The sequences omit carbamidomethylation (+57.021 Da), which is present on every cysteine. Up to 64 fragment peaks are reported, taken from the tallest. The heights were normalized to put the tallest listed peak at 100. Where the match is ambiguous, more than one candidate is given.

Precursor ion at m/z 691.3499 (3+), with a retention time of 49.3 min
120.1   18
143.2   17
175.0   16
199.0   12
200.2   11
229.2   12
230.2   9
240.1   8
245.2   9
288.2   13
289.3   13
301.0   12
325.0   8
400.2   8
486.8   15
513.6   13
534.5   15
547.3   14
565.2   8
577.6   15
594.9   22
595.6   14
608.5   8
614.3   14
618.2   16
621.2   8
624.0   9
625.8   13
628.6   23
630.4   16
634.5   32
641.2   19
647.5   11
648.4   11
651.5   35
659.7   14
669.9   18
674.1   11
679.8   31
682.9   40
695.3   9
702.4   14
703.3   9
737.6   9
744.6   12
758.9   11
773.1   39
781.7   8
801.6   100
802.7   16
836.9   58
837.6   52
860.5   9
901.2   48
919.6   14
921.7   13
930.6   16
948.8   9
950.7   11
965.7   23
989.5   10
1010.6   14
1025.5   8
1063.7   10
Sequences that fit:
- AAEQAGGEVGGRTESALEALR (prob. 99%)
Modified residues: none; Formula: C84H142N28O33; Backbone bonds with an ion: 11 of 20; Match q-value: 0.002; Measured neutral mass: 2071.028 Da
Fragment matches:
y1	175.0
y2	288.2
y9	989.5
y12++	630.4
y13++	679.8
y14++	744.6
y15++	773.1
y16++	801.6
y17++	836.9
y18++	901.2
y19++	965.7
b2	143.2
b4	400.2

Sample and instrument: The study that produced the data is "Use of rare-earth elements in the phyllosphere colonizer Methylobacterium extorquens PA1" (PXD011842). In terms of species, the sample is from Methylorubrum extorquens PA1. Experimental condition: strain: PA1; material: bacterial cells. Cleaved with trypsin. Mass spectrometer Orbitrap Fusion, fragmentation HCD. Low-resolution MS/MS; allow 0.5 m/z on fragment masses.